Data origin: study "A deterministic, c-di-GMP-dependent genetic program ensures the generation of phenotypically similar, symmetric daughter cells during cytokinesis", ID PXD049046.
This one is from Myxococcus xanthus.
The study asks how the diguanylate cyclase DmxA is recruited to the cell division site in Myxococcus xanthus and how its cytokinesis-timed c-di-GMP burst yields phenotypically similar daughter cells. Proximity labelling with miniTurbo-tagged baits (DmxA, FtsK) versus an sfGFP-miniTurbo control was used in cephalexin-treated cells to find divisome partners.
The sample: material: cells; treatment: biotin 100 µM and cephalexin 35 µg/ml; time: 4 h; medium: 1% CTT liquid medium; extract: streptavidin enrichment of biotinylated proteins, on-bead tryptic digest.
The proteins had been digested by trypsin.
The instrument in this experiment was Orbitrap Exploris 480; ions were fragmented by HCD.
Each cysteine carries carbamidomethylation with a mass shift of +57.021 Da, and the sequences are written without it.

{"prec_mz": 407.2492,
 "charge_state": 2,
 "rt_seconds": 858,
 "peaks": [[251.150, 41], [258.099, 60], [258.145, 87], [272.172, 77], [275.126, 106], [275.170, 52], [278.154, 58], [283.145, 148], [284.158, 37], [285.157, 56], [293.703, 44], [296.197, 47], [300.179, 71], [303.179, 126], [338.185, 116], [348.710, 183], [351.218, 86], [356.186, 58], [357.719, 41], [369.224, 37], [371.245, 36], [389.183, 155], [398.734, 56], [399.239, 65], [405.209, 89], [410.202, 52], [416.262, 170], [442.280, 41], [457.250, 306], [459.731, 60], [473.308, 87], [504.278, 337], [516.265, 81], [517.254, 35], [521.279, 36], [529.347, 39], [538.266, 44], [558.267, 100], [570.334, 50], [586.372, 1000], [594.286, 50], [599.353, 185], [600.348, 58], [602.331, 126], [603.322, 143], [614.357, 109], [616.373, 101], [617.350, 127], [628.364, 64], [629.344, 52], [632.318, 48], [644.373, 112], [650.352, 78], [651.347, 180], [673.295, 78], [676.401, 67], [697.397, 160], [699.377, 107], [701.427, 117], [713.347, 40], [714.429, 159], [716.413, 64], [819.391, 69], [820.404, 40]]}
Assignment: VQGILQR
Confidence: confident
Modifications: none
Molecular formula: C35H64N12O10
Precursor mass error: -3.7 ppm
Explained intensity: 27%
Protein: ATP synthase subunit beta (atpD, Q1CX36)
Order taken from the database: Q6-R7
Fragment assignments: y5 = 586.372; y3 = 416.262; y6-17 = 697.397; y6 = 714.429; y2 = 303.179; y3-17 = 399.239; b3 = 285.157; y6^2 = 357.719; y4 = 529.347